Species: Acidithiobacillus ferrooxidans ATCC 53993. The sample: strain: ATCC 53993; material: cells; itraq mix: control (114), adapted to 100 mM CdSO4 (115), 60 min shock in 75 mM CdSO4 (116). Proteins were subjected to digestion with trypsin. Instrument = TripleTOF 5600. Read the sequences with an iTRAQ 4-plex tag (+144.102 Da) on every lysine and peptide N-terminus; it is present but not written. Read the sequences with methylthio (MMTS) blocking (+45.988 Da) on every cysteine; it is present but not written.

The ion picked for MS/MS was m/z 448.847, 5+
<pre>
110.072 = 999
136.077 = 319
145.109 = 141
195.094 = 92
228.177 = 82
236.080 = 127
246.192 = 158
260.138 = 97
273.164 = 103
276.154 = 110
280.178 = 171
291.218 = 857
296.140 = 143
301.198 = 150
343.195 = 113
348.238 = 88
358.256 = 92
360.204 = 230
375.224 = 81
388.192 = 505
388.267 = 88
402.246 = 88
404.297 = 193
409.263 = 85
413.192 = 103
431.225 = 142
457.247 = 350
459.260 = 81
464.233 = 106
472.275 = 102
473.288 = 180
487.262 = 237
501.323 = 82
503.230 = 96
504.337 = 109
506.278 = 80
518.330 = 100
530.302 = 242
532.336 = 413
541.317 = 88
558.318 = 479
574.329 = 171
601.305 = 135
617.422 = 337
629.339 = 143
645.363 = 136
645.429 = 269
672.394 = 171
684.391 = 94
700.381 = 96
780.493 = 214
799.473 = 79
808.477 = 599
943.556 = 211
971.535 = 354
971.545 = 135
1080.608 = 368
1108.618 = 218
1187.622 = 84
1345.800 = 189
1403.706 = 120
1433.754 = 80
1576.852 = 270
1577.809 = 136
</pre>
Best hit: DKIYYHHTGYVGNLK
Chance of being right: 99%
Mods: only the fixed ones
Chemical formula: C96[13C]9H158N25[15N]3O26
Share of listed intensity explained: 46%
Cleavages seen: 9 of 14
From protein: Large ribosomal subunit protein uL13 (rplM, B5EQH8)
Organism: Acidithiobacillus ferrooxidans
Fragment annotation: 110.072 immonium H, 136.077 immonium Y, 145.109 tag ion, 260.138 b1, 291.218 y1, 404.297 y2, 501.323 y3-17, 504.337 a2, 532.336 b2, 617.422 a3, 645.429 b3, 780.493 a4, 808.477 b4, 943.556 a5, 971.545 b5, 1080.608 a6, 1108.618 b6, 1403.706 b9, 1577.809 y12-18